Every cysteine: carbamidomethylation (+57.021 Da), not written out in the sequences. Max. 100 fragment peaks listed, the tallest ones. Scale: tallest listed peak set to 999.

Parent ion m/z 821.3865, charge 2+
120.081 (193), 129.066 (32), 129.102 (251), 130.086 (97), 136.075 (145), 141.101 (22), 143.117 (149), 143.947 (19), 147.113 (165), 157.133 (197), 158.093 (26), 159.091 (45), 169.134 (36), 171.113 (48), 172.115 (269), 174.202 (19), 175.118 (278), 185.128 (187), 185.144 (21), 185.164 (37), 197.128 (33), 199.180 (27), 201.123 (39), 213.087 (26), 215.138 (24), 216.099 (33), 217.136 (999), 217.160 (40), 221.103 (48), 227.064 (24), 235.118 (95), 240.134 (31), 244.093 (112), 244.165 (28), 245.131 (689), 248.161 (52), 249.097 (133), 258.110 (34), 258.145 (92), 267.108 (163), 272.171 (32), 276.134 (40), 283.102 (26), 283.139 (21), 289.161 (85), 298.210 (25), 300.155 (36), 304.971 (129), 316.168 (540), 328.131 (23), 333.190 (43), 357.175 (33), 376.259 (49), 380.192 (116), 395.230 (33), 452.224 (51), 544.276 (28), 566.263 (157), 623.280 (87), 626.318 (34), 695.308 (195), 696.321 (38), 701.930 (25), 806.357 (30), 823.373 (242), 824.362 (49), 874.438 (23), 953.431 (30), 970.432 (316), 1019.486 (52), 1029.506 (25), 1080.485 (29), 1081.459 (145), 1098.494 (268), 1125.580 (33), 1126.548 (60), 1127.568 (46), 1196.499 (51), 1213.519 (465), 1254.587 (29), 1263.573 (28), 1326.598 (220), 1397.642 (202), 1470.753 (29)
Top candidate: MLALDQFQENYNR - 0.99
Mods: none
Molecular formula: C71H108N20O23S
Monoisotopic mass: 1640.7617 Da
Mass error: -2.0 ppm
Bond coverage: 11 of 12
Termini: one end was not made by the enzyme
Order taken from the database: M1-L2
Identified fragments: 217.136 a2+, 245.131 b2+, 316.168 b3+, 1213.519 y9+, 970.432 y7+, 175.118 y1+, 1098.494 y8+, 823.373 y6+, 1326.598 y10+, 1397.642 y11+, 157.133 int. LA-CO, 695.308 y5+, 120.081 immonium F, 185.128 int. LA, 566.263 y4+, 1081.459 y8-NH3+, 136.075 immonium Y, 244.093 int. DQ, 289.161 y2+, 452.224 y3+, 1196.499 y9-NH3+, 276.134 int. QF, 300.155 int. ALD, 216.099 int. DQ-CO, 357.175 int. LDQ, 1080.485 y8-H2O+, 544.276 b5+, 158.093 y1-NH3+, 298.210 int. LAL

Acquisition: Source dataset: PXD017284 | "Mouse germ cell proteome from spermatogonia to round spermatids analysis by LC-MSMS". The biological material was derived from Mus musculus. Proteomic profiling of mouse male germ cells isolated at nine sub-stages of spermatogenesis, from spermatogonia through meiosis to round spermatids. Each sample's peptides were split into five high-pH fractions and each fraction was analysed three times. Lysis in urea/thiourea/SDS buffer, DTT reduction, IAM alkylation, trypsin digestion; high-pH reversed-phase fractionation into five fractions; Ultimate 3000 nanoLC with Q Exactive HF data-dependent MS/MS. Sample details: material: male germ cells; fraction: fraction 3. The digestion used trypsin. Acquired on Q Exactive HF with HCD.